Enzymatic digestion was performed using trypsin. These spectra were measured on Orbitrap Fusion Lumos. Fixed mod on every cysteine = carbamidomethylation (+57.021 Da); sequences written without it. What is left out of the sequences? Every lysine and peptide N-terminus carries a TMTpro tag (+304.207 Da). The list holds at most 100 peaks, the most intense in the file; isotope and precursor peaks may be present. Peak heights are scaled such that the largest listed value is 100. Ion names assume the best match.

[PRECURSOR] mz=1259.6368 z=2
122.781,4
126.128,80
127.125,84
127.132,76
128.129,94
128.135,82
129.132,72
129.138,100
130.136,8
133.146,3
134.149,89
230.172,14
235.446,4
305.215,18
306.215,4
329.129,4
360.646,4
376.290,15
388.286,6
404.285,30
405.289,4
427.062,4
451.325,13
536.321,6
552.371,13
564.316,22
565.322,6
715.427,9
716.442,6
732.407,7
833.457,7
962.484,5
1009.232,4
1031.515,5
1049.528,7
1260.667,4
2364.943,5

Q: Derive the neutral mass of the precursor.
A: A neutral mass of 2517.259 Da follows from (m/z − 1.00728) × 2.

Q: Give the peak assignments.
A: 126.13: reporter | 127.13: reporter | 127.13: reporter | 128.13: reporter | 128.14: reporter | 129.13: reporter | 129.14: reporter | 130.14: reporter | 133.15: reporter | 134.15: reporter | 305.22: whole tag | 329.13: internal-CPA | 376.29: a(1) | 404.29: b(1) | 405.29: b(1) iso1 | 451.33: y(1) | 536.32: a(2) | 552.37: y(2) | 564.32: b(2) | 565.32: b(2) iso1 | 715.43: y(3) | 732.41: b(4) | 833.46: b(5) | 1031.52: b(7)-H2O | 1049.53: b(7)

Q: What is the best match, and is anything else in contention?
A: VCPATESIYSDEFYTK [99%]

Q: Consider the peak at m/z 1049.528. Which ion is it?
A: What appears at m/z 1049.528 is b(7), namely the first 7 residues (VCPATES), charge 1+.

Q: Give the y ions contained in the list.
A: y1, y2 and y3.

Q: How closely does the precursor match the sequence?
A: Expected m/z 1259.6370; deviation -0.2 ppm.